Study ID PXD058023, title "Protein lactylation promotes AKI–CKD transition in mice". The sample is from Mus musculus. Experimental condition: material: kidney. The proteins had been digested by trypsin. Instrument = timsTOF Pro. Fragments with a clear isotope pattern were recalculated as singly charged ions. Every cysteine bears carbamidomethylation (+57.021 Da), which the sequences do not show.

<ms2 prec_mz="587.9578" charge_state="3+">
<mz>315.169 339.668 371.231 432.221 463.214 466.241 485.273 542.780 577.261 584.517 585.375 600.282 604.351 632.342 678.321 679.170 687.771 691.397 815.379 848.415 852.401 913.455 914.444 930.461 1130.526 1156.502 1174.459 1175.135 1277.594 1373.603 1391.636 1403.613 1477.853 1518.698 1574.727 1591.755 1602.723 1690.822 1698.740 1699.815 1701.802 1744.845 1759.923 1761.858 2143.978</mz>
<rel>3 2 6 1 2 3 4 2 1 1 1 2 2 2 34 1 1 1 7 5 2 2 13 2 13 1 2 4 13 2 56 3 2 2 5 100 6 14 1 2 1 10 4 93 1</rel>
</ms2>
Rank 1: AVK[Lactyl]NFTDVHPDYGAR
Assignment confidence: fairly confident
Modified residues: lactylation on K3; Molecular formula: C78H116N22O25; Error: +1.9 ppm; Share of listed intensity explained: 87%; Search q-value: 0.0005; Protein: Catalase (Cat, P24270); Species: Mus musculus; Order not fixed by the main ion series: T6-D7, P10-D11, Y12-R15
Marked peaks: 315.169 int. K[Lactyl]N, 339.668 y6 2+, 371.231 b3, 466.241 y4, 485.273 b4, 542.780 b9 2+, 604.351 a5, 632.342 b5, 678.321 y6, 815.379 y7, 848.415 b7, 914.444 y8, 930.461 b8-NH3, 1130.526 y10, 1277.594 y11, 1391.636 y12, 1574.727 y13-NH3, 1591.755 y13, 1690.822 y14, 1761.858 precursor